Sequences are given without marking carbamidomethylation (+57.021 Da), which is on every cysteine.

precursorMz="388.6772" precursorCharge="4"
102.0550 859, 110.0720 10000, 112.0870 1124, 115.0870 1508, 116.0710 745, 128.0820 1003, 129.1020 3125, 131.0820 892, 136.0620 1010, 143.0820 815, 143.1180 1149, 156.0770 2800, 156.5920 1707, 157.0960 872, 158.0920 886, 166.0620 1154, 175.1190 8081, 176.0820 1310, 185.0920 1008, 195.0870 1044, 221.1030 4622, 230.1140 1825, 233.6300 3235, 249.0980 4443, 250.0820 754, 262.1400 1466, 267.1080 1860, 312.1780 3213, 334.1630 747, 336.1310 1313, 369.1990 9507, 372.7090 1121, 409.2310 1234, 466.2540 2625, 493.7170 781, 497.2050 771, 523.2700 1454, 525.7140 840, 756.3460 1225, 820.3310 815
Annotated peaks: 175.1190 (y1); 312.1780 (y2); 156.5920 (y2²⁺); 369.1990 (y3); 466.2540 (y4); 233.6300 (y4²⁺); 523.2700 (y5); 262.1400 (y5²⁺); 334.1630 (y7²⁺); 267.1080 (b2); 158.0920 (y1-NH3); 249.0980 (b2-H2O); 336.1310 (b3-H2O); 102.0550 (a1); 195.0870 (internal-GH); 110.0720 (immonium H); 112.0870 (immonium R-NH3)
Sequences that fit: {"EHSMRPM[Oxidation]GSGPGHR": "70%", "EHSM[Oxidation]RPMGSGPGHR": "30%"}
Protein: ATP-dependent RNA helicase cyt-19, mitochondrial (cyt-19, Q1K8F7)
Species: Neurospora crassa

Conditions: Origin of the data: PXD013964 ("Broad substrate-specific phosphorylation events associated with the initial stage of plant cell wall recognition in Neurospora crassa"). The biological material was derived from Neurospora crassa. Protease used: trypsin. Which instrument? Q Exactive.